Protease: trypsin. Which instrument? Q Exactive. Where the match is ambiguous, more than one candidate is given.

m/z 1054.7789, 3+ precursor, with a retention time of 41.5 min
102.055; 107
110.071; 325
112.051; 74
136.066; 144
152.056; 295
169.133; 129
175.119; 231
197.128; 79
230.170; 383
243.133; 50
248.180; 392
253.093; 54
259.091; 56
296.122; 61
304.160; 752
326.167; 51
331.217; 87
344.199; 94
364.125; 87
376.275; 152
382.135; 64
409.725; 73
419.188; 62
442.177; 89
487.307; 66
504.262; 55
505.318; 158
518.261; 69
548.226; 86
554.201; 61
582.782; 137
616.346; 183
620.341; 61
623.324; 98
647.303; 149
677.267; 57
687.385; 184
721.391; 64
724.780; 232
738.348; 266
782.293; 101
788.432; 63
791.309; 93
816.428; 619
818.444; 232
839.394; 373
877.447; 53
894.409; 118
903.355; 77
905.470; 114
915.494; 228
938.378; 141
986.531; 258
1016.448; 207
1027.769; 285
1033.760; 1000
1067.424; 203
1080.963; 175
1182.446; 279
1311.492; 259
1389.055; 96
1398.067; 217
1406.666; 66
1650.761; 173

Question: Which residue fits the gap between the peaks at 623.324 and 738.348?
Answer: A gap of 115.024 fits aspartate (D), residue mass 115.027.

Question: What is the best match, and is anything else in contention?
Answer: [TMT6plex]-TYEDM[Oxidation]TLEELEDHEDEFNEEDER, 98%

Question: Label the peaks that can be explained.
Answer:
mz,ion
102.055,E immonium
110.071,H immonium
175.119,y1
230.170,tag ion
304.160,y2
331.217,b1
364.125,EDH-H2O internal
382.135,EDH internal
419.188,y3
548.226,y4
623.324,b3
677.267,y5
724.780,y11^2
738.348,b4
782.293,y12^2
791.309,y6
903.355,y14^2
938.378,y7
1067.424,y8
1182.446,y9
1311.492,y10
1650.761,b12-CH4SO

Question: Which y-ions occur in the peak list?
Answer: y1, y2, y3, y4, y5, y6, y7, y8, y9, y10, y11, y12 and y14.